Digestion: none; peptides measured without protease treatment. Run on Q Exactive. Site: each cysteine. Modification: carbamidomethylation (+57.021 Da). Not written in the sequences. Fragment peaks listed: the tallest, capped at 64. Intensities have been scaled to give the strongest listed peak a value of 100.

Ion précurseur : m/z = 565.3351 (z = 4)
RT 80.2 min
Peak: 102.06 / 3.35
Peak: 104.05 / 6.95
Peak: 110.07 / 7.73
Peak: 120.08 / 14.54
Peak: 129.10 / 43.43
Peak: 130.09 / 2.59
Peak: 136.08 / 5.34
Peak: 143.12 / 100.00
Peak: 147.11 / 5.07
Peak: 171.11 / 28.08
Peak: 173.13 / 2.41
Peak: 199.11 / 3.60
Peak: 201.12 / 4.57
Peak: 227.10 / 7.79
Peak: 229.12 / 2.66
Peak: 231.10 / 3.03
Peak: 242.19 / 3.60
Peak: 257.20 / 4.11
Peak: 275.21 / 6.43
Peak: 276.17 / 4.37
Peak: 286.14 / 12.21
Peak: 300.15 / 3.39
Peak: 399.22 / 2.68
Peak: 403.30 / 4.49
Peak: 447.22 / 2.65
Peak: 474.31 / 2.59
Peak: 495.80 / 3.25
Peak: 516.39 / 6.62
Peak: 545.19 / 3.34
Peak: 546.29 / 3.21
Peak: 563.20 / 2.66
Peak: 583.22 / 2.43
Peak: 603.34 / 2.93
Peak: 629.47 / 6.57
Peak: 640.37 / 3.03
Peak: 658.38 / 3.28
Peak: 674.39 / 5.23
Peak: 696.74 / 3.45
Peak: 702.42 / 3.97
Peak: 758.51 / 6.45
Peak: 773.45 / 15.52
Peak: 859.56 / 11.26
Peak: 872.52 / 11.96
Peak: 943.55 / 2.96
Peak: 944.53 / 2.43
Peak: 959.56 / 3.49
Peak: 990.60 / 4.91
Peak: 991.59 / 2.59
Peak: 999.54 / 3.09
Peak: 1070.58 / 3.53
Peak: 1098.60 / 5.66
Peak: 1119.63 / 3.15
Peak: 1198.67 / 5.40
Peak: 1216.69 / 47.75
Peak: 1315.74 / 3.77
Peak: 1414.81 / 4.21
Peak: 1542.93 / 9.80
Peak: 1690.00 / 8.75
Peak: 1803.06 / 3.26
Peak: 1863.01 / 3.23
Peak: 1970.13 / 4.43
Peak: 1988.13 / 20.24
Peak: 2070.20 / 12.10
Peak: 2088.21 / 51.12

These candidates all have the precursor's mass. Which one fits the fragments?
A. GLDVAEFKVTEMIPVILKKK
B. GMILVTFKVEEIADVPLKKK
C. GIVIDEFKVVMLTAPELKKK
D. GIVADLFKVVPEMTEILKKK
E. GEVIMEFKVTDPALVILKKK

Answer: D, GIVADLFKVVPEMTEILKKK.

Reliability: confident, 99%
Peak assignments: 143.12 is a2 | 2088.21 is y18 | 1216.69 is y10 | 129.10 is y1-H2O | 171.11 is b2 | 120.08 is Imm-F | 286.14 is internal VAD | 2070.20 is y18-H2O | 859.56 is y7 | 1542.93 is y13 | 1690.00 is y14 | 227.10 is internal PE | 104.05 is Imm-M | 516.39 is y4 | 629.47 is y5 | 758.51 is y6 | 275.21 is y2 | 1198.67 is y10-H2O | 147.11 is y1 | 990.60 is y8 | 201.12 is internal DL-CO | 403.30 is y3 | 276.17 is internal FK | 1414.81 is y12 | 257.20 is y2-H2O | 242.19 is a3 | 199.11 is internal PE-CO | 959.56 is y16^2 | 696.74 is y18^3 | 300.15 is internal ADL | 102.06 is Imm-E | 658.38 is y11^2 | 1803.06 is y15 | 495.80 is y8^2 | 1119.63 is y9 | 231.10 is internal TE | 943.55 is b9 | 399.22 is internal IVAD | 229.12 is internal DL | 447.22 is internal ADLF | 474.31 is internal FKVV | 130.09 is y1-NH3